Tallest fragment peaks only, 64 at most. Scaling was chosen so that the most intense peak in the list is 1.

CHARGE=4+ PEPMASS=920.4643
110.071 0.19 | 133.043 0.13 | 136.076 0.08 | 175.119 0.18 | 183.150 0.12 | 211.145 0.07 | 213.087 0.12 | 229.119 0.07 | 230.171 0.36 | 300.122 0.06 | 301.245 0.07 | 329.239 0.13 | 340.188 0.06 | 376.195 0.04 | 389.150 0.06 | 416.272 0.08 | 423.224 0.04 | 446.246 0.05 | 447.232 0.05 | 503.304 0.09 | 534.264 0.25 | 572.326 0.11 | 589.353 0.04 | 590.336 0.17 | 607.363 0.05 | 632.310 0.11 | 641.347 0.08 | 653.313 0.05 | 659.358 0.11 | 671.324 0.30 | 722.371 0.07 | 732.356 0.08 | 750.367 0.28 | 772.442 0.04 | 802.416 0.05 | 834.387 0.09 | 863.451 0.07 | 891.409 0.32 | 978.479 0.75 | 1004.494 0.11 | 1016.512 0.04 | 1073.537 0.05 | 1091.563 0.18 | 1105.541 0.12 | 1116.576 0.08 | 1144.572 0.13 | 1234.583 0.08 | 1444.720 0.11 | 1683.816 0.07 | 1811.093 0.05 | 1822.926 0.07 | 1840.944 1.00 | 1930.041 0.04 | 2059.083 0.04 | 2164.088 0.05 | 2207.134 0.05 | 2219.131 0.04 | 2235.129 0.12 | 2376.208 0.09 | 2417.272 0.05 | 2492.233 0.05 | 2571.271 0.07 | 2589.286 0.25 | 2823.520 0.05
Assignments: y1 +R (175.119), y3 +SN (376.195), y4 +A (447.232), y5 +S (534.264), y6 +H (671.324), y7 +Y (834.387), y8 +G (891.409), y9 +L (1004.494), y10 +T (1105.541), y11 +E (1234.583), y13 +PI (1444.720), y16 +K(tmt)GA (1930.041), y17 +E (2059.083), y20 +STE (2376.208), b1 +(tmt)-V (329.239), b2 +S (416.272), b3 +S (503.304), b4 +S (590.336), b5 +C(cam) (750.367), b6 +L (863.451), b7 +D (978.479), b8 +L (1091.563), b16 (2164.088), b17 +A (2235.129), y6-H2O (653.313), y22-NH3 (2571.271), b4-H2O (572.326), b5-H2O (732.356), a1 (301.245), a5 (722.371), a17 (2207.134), int LP-CO (183.150), int LP (211.145), int PD (213.087), int LD (229.119), int PDS (300.122), int PIE (340.188), int C(cam)LD (389.150), imm H (110.071), imm C(cam) (133.043), imm Y (136.076), intact tag (230.171)
Best candidate: (tmt)-VSSSC(cam)LDLPDSTEEK(tmt)GAPIETLGYHSASNR [0.99]
Calculated monoisotopic mass: 3677.8249 Da | Error: +0.9 ppm | Share of listed intensity explained: 69% | Bonds covered: 23 of 29 | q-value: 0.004 | Protein's organism: Homo sapiens | Measured neutral mass: 3677.828 Da | Residues the ladder does not order: P9-D10, S11-E13, K15-G16, P18-I19, S28-N29

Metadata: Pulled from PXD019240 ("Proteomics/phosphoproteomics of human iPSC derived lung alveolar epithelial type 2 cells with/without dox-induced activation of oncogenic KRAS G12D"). Source species: Homo sapiens. Recorded for this sample: strain: iPSC line with NKX2-1 GFP and SFTPC tdTomato reporters; material: iPSC-derived alveolar epithelial type 2 cells; genotype: doxycycline-inducible KRAS G12D in AAVS1; extract: whole proteome; tmt mix: doxycycline vs vehicle. Digestion of the proteins employed trypsin. Acquisition instrument: Q Exactive HF-X. These are deconvoluted peaks, so an ion of higher charge, the precursor included, can appear at its 1+ m/z.